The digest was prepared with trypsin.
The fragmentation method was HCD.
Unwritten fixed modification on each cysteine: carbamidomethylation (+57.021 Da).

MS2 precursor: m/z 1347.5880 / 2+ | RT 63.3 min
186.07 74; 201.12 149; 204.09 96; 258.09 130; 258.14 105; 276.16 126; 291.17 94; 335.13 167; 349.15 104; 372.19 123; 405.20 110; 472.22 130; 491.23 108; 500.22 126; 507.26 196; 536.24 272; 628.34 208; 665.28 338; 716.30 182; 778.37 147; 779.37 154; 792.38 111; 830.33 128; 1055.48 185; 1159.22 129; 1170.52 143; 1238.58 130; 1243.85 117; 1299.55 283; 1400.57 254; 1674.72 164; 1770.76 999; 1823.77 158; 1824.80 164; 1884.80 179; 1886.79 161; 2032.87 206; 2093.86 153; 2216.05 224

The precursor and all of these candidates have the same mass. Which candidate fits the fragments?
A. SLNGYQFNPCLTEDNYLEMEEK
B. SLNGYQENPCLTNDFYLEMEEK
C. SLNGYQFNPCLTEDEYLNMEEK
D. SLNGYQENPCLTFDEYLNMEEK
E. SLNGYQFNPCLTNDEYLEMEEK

SLNGYQFNPCLTEDNYLEMEEK, candidate A.

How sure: 99%
Peak labels: {"y14+": 1770.76, "y5+": 665.28, "y10+": 1299.55, "y4+": 536.24, "y11+": 1400.57, "y8+": 1055.48, "y15+": 1884.80, "internal NGY": 335.13, "b2+": 201.12, "y6+": 778.37, "y9+": 1170.52, "internal PCLT": 472.22, "internal PC": 258.09, "y2+": 276.16, "b4+": 372.19, "b7-H2O+": 792.38, "y3+": 405.20, "y2-H2O+": 258.14, "internal GYQ": 349.15}